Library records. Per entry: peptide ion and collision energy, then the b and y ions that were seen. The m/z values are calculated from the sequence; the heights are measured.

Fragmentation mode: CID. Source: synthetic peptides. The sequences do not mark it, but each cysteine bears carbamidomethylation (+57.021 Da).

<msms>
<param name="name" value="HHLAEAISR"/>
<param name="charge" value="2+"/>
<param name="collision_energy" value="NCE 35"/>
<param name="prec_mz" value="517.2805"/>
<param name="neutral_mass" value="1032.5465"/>
<mz>175.119 230.127 262.151 275.125 288.161 323.680 330.167 375.235 386.709 388.209 430.225 446.272 448.751 459.246 575.315 588.289 646.352 659.326 759.436 772.410 859.442 896.495</mz>
<h>1 1 1 34 1 1 1 1 1 5 1 6 100 2 4 3 28 1 81 2 1 9</h>
<ann>"y1" "b4++" "y2" "b2" "y5++" "y6++" "b6++" "y3" "b7++" "b3" "b8++" "y4" "y8++" "b4" "y5" "b5" "y6" "b6" "y7" "b7" "b8" "y8"</ann>
</msms>

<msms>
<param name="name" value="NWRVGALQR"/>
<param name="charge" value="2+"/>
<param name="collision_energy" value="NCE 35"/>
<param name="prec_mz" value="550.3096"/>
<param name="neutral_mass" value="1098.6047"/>
<mz>175.119 244.153 272.664 278.653 301.130 303.178 307.164 322.198 399.224 400.248 416.262 457.231 463.254 487.299 493.288 544.320 556.299 613.320 643.389 684.358 797.442 799.490 925.500 985.569</mz>
<h>35 7 8 2 16 11 1 1 15 21 15 46 10 25 41 98 5 11 100 24 43 3 90 1</h>
<ann>"y1" "y4++" "y5++" "b4++" "b2" "y2" "b5++" "y6++" "b7++" "y7++" "y3" "b3" "b8++" "y4" "y8++" "y5" "b4" "b5" "y6" "b6" "b7" "y7" "b8" "y8"</ann>
</msms>

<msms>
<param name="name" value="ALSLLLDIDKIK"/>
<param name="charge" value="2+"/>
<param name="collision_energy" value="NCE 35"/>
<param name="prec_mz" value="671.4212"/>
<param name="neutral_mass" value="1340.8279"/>
<mz>260.197 272.160 366.219 385.245 388.292 422.761 479.303 498.329 503.319 535.845 541.826 579.361 598.368 611.413 616.403 635.903 726.440 731.430 839.524 844.514 954.551 957.598 1070.682 1082.646 1157.714 1195.730</mz>
<h>6 9 1 13 21 1 8 22 12 19 1 70 3 9 47 4 16 66 8 100 8 48 10 5 20 25</h>
<ann>"y2" "b3" "y6++" "b4" "y3" "y7++" "y8++" "b5" "y4" "y9++" "b10++" "y10++" "b11++" "b6" "y5" "y11++" "b7" "y6" "b8" "y7" "b9" "y8" "y9" "b10" "y10" "b11"</ann>
</msms>

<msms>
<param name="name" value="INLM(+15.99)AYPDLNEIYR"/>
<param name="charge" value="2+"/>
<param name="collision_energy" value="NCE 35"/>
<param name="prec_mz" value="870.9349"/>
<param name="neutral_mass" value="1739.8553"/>
<mz>338.182 341.218 451.266 488.254 510.261 559.291 580.309 627.312 694.352 700.829 722.354 807.436 814.393 819.407 922.463 934.434 1019.516 1047.518 1161.561 1182.579 1253.616 1290.604 1400.651 1403.688 1513.736 1566.751 1627.778</mz>
<h>3 2 2 3 1 6 2 1 10 1 36 4 1 1 3 1 100 3 1 27 19 2 7 3 1 2 1</h>
<ann>"y2" "b3" "y3" "b4" "y8++" "b5" "y4" "y10++" "y5" "y11++" "b6" "y6" "y13++" "b7" "y7" "b8" "y8" "b9" "b10" "y9" "y10" "b11" "y11" "b12" "y12" "b13" "y13"</ann>
</msms>

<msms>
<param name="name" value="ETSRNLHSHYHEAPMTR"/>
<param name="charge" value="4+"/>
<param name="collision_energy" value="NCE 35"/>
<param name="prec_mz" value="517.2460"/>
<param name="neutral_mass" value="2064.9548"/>
<mz>175.119 204.107 231.098 252.634 276.167 280.144 281.138 288.152 294.640 309.154 318.130 351.182 354.841 381.178 407.207 409.195 419.712 421.203 454.881 455.875 463.228 474.231 493.570 497.896 504.260 521.575 531.584 531.757 571.264 575.297 583.618 588.274 612.629 613.289 614.780 631.288 646.311 681.819 683.309 701.358 704.340 739.852 746.340 781.858 838.417 841.398 895.905 918.440 925.449 946.429 968.963 1004.462 1062.508 1141.521 1225.571 1228.553</mz>
<h>3 1 1 37 6 1 1 3 1 1 1 1 8 1 12 1 8 6 18 7 5 4 25 63 100 1 3 3 7 22 1 3 8 11 20 3 5 14 21 6 13 3 7 18 2 1 1 1 1 1 1 1 1 1 1 1</h>
<ann>"y1" "y3++" "b2" "y4++" "y2" "b7+++" "y7+++" "y5++" "b5++" "b8+++" "b3" "b6++" "b9+++" "y9+++" "y3" "b10+++" "b7++" "y7++" "b11+++" "y11+++" "b8++" "b4" "y12+++" "b12+++" "y4" "b13+++" "y13+++" "b9++" "y9++" "y5" "y14+++" "b5" "y15+++" "b10++" "y10++" "b16+++" "y16+++" "b11++" "y11++" "b6" "y6" "y12++" "b12++" "b13++" "b7" "y7" "b15++" "y15++" "b8" "b16++" "y16++" "y8" "b9" "y9" "b10" "y10"</ann>
</msms>

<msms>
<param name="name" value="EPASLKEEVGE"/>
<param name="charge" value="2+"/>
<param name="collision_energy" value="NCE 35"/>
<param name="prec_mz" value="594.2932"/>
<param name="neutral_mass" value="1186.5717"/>
<mz>205.082 227.103 298.140 304.150 378.200 385.172 402.211 433.193 445.727 481.245 492.256 498.256 520.767 529.772 562.235 626.351 690.330 755.393 803.415 884.436 890.447 961.484 983.504 1040.526 1058.536</mz>
<h>58 1 1 23 1 1 1 6 2 20 2 2 6 4 16 1 100 2 34 3 20 5 9 3 1</h>
<ann>"y2" "b2" "b3" "y3" "b7++" "b4" "y7++" "y4" "y8++" "y9++" "b9++" "b5" "b10++" "y10++" "y5" "b6" "y6" "b7" "y7" "b8" "y8" "y9" "b9" "b10" "y10"</ann>
</msms>

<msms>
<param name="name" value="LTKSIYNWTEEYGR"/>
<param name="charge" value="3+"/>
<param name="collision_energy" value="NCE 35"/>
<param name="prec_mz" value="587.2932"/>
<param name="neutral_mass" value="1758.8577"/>
<mz>175.119 198.106 215.139 232.140 262.627 272.179 327.148 343.234 353.710 377.672 395.204 410.732 430.266 470.712 503.771 524.246 527.733 543.350 554.295 609.265 618.817 653.289 665.807 683.338 706.413 709.323 754.337 764.870 773.370 793.380 820.456 823.894 940.416 1006.536 1054.459 1107.583 1236.626</mz>
<h>1 1 5 11 1 1 5 5 1 27 30 5 3 17 35 53 20 24 56 22 26 100 5 25 14 4 97 9 36 3 20 14 10 16 1 5 1</h>
<ann>"y1" "y3++" "b2" "y2" "y4++" "b5++" "y5++" "b3" "b6++" "y6++" "y3" "b7++" "b4" "y7++" "b8++" "y4" "y8++" "b5" "b9++" "y9++" "b10++" "y5" "y10++" "b11++" "b6" "y11++" "y6" "b12++" "y12++" "b13++" "b7" "y13++" "y7" "b8" "y8" "b9" "b10"</ann>
</msms>

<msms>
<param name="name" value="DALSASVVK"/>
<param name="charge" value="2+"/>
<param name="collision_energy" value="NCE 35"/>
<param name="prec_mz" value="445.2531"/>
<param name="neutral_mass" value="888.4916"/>
<mz>147.113 187.071 246.181 295.679 300.155 345.250 352.221 387.187 432.282 458.225 503.319 545.257 590.351 644.325 703.435 743.393 774.472</mz>
<h>3 29 3 1 35 1 17 13 7 2 19 1 100 1 62 6 1</h>
<ann>"y1" "b2" "y2" "y6++" "b3" "y3" "y7++" "b4" "y4" "b5" "y5" "b6" "y6" "b7" "y7" "b8" "y8"</ann>
</msms>

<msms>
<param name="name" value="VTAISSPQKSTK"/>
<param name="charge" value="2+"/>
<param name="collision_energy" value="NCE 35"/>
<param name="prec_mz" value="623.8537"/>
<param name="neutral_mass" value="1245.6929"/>
<mz>201.123 248.160 272.160 335.193 385.245 388.219 431.735 456.761 463.287 472.277 488.277 500.277 523.796 550.801 559.309 574.320 656.361 688.399 775.431 784.420 862.463 912.515 975.547 999.547 1046.584 1100.595 1147.632</mz>
<h>4 5 10 11 7 2 4 1 5 3 15 4 73 2 7 43 1 37 39 2 100 4 14 11 20 15 1</h>
<ann>"b2" "y2" "b3" "y3" "b4" "y7++" "y8++" "b9++" "y4" "b5" "y9++" "b10++" "y10++" "b11++" "b6" "y11++" "b7" "y6" "y7" "b8" "y8" "b9" "y9" "b10" "y10" "b11" "y11"</ann>
</msms>

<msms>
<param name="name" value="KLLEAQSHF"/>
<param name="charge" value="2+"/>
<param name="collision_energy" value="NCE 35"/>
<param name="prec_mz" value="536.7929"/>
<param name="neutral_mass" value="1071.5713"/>
<mz>166.086 242.186 278.179 295.140 303.145 342.208 355.270 390.177 416.203 454.253 472.745 484.313 518.236 555.350 589.273 683.409 718.315 770.441 831.400 907.500 944.484</mz>
<h>4 4 3 2 4 1 3 5 1 100 1 4 5 2 11 4 11 5 26 11 18</h>
<ann>"y1" "b2" "b5++" "y5++" "y2" "b6++" "b3" "y3" "y7++" "b8++" "y8++" "b4" "y4" "b5" "y5" "b6" "y6" "b7" "y7" "b8" "y8"</ann>
</msms>

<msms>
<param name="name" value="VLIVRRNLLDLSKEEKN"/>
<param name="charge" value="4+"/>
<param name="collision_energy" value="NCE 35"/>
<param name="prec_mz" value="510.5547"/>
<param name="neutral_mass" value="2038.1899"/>
<mz>195.603 213.160 216.450 245.461 246.510 261.156 283.156 284.524 291.210 321.498 322.219 326.244 359.193 359.913 367.688 369.261 390.198 398.256 426.282 464.961 486.935 519.241 538.969 539.366 550.674 571.992 647.336 647.381 651.849 653.422 696.938 734.368 737.514 760.985 825.507 847.452 851.557 857.484 890.028 962.479 964.641 1075.563 1077.725 1192.752</mz>
<h>3 8 5 1 1 10 1 1 1 1 1 2 8 5 19 13 15 8 11 2 6 27 7 15 30 2 34 34 8 100 90 19 2 54 11 2 2 1 33 2 3 1 1 1</h>
<ann>"y3++" "b2" "y5+++" "y6+++" "b6+++" "y2" "y7+++" "b7+++" "b5++" "y8+++" "b8+++" "b3" "y9+++" "b9+++" "y6++" "b6++" "y3" "b10+++" "b7++" "b12+++" "y12+++" "y4" "y13+++" "b9++" "b14+++" "y14+++" "y5" "y16+++" "y11++" "b11++" "b12++" "y6" "b6" "b13++" "b14++" "y7" "b7" "y14++" "b15++" "y8" "b8" "y9" "b9" "b10"</ann>
</msms>